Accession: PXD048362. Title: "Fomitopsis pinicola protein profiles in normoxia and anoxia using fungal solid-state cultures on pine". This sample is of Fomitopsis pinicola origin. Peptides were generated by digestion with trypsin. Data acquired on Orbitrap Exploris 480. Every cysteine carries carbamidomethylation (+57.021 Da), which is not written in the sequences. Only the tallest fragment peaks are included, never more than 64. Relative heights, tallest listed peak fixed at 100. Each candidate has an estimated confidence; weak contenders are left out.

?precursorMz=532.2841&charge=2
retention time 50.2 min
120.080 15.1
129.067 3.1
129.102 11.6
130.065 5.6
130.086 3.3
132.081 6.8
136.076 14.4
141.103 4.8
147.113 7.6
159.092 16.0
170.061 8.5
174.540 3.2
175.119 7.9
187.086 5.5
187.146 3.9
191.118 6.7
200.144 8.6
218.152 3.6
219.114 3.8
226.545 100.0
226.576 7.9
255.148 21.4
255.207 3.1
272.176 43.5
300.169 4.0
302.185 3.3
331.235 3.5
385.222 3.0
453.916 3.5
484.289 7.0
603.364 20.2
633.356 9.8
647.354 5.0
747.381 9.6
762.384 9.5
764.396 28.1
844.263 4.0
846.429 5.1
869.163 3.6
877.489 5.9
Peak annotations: y1 +K 147.113, y2 +A 218.152, y3 +L 331.235, y6 +SSQ 633.356, y7 +M 764.396, y8 +I 877.489, b2 +WI 300.169, b7 846.429, y1-18 129.102, y1-17 130.086, y7-17 747.381, a2 272.176, Imm-W 159.092
Interpretation: WIMSSQLAK (very high, 99%)
PTMs: none | Molecular formula: C48H78N12O13S | Theoretical neutral mass: 1062.5532 Da | Share of listed intensity explained: 34% | From protein: Gylcosyl hydrolase 115 C-terminal domain-containing protein (FOMPIDRAFT_1061103, S8E281) | Neutral mass: 1062.554 Da | Order not shown by the fragments: S4-Q6
Looks chimeric with: RVEVYDTQPAFLR [z=3] - y1 175.119, b3 385.222, b4 484.289, y5 603.364, b5 647.354, b6 762.384